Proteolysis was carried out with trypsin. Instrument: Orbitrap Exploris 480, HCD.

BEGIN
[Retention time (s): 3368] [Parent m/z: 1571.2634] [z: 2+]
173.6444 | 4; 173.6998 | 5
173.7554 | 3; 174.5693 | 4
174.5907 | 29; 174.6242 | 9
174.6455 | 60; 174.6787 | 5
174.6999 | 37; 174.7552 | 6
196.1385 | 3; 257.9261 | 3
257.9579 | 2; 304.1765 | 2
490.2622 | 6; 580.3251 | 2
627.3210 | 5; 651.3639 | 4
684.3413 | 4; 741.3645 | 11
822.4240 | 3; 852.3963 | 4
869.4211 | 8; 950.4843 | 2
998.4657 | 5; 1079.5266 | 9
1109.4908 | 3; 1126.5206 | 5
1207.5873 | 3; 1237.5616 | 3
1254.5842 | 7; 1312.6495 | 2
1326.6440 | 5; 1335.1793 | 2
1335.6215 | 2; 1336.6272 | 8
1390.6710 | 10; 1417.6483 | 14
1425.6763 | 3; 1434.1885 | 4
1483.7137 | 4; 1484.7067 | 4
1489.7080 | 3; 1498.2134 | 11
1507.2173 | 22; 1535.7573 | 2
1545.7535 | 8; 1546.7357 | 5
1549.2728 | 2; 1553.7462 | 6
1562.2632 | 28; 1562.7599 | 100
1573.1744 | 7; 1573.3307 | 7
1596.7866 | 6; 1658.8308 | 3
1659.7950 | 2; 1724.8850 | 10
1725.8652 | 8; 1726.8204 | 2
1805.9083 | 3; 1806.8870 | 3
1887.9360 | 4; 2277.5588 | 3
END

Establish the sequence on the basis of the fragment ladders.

A precursor at m/z 1571.2634 with charge 2+ means a neutral mass of 3140.512 Da.

Stepping through the y ions from the C-terminus, beginning from water plus a proton (19.018):
y 490.2622: +471.2444 = a gap (residues unknown)
y 627.3210: +137.0588 = H
y 684.3413: +57.0203 = G
y 741.3645: +57.0232 = G
y 869.4211: +128.0566 = Q
y 998.4657: +129.0446 = E
y 1126.5206: +128.0549 = Q
y 1254.5842: +128.0636 = Q
y 1417.6483: +163.0641 = Y
y 1545.7535: +128.1052 = K
y 1658.8308: +113.0773 = L/I
y 1805.9083: +147.0775 = F
From the end of the y ladder to the whole peptide (MH+): 1335.61 = a gap (residues unknown)

From the N-terminus, the b series, with one proton (1.007) as its origin:
b2 304.1765: +303.1692 = possibly F + R (order not shown)
b4 580.3251: +276.1486 = possibly L/I + Y (order not shown)
b5 651.3639: +71.0388 = A
b7 822.4240: +171.0601 = possibly G + N (order not shown)
b8 950.4843: +128.0603 = Q
b9 1079.5266: +129.0423 = E
b10 1207.5873: +128.0607 = Q
b11 1336.6272: +129.0399 = E
b12 1483.7137: +147.0865 = F
b13 1596.7866: +113.0729 = L/I
b14 1724.8850: +128.0984 = K
b15 1887.9360: +163.0510 = Y

The steps fix [303.1692 Da][276.1486 Da]A[171.0601 Da]QEQEFLKYQQEQGGH[471.2444 Da], where a mass stands for residues that they leave open. Mass does not tell L from I, so L stands for either.

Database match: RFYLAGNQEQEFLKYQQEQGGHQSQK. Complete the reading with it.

The gap of 303.1692 is RF, calculated 303.170.
The gap of 276.1486 is YL, calculated 276.147.
The gap of 171.0601 is GN, calculated 171.064.
The gap of 471.2444 is QSQK, calculated 471.244.
The whole peptide comes to 3140.506 Da, against 3140.512 measured.

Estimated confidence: confident
Identified fragments:
304.18 b2
490.26 y4
580.33 b4
627.32 y5
651.36 b5
684.34 y6
741.36 y7
822.42 b7
852.40 y8-17
869.42 y8
950.48 b8
998.47 y9
1079.53 b9
1109.49 y10-17
1126.52 y10
1207.59 b10
1237.56 y11-17
1254.58 y11
1326.64 b22(2+)
1336.63 b11
1390.67 b23(2+)
1417.65 y12
1425.68 b24-17(2+)
1434.19 b24(2+)
1483.71 b12
1484.71 y25-17(2+)
1489.71 b25-17(2+)
1498.21 b25(2+)
1545.75 y13
1562.26 parent-18(2+)
1562.76 parent-17(2+)
1596.79 b13
1658.83 y14
1724.89 b14
1805.91 y15
1887.94 b15